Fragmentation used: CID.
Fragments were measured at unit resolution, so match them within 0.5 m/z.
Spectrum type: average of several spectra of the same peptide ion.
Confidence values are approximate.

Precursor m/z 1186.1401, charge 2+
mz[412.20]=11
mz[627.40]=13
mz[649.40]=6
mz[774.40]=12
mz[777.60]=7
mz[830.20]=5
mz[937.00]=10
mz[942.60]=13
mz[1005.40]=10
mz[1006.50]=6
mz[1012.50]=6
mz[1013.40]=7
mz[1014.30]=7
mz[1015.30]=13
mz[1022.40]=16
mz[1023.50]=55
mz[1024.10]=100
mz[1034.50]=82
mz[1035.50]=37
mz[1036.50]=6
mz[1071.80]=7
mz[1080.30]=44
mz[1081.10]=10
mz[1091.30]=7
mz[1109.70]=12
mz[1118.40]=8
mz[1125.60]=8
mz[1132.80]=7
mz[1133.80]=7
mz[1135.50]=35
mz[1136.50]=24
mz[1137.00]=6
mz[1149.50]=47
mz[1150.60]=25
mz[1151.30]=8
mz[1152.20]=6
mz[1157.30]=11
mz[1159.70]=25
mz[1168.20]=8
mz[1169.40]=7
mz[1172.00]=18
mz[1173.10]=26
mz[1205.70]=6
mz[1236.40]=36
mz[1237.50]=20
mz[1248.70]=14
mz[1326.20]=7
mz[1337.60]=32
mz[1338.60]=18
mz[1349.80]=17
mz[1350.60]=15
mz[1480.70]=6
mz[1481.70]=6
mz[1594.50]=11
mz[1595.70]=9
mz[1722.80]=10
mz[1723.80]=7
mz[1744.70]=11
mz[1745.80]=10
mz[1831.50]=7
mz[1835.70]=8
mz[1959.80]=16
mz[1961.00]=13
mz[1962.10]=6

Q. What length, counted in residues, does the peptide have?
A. Length: 21 residues.

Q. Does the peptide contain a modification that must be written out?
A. No modifications to list.

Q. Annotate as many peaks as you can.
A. 412.20 -> y4, 627.40 -> y6, 774.40 -> y7, 1034.50 -> y9, 1149.50 -> y10, 1236.40 -> y11, 1349.80 -> y12, 1480.70 -> y13, 1594.50 -> y14, 1722.80 -> y15, 1835.70 -> y16, 1023.50 -> y18++, 1080.30 -> y19++, 649.40 -> b6, 777.60 -> b7, 1022.40 -> b9, 1135.50 -> b10, 1337.60 -> b12, 1744.70 -> b15, 1959.80 -> b17, 1005.40 -> b9-NH3, 1118.40 -> b10-NH3, 1205.70 -> b11-NH3, 1006.50 -> b9-NH3 iso1, 1035.50 -> y9 iso1, 1136.50 -> b10 iso1, 1150.60 -> y10 iso1, 1237.50 -> y11 iso1, 1338.60 -> b12 iso1, 1481.70 -> y13 iso1, 1595.70 -> y14 iso1, 1723.80 -> y15 iso1, 1745.80 -> b15 iso1, 1961.00 -> b17 iso1

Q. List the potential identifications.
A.
1. VILPLLQNMLSDPYFSQPAPK [99%]

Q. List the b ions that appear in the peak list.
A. b6, b7, b9, b10, b12, b15 and b17.

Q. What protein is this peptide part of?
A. Anhydro-N-acetylmuramic acid kinase (anmK, P77570), residues 219 to 239.

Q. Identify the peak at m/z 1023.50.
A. Ion y18++ is the peak at m/z 1023.50: the last 18 residues (PLLQNMLSDPYFSQPAPK), charge 2+.

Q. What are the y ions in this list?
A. y4, y6, y7, y9, y10, y11, y12, y13, y14, y15, y16, y18 and y19.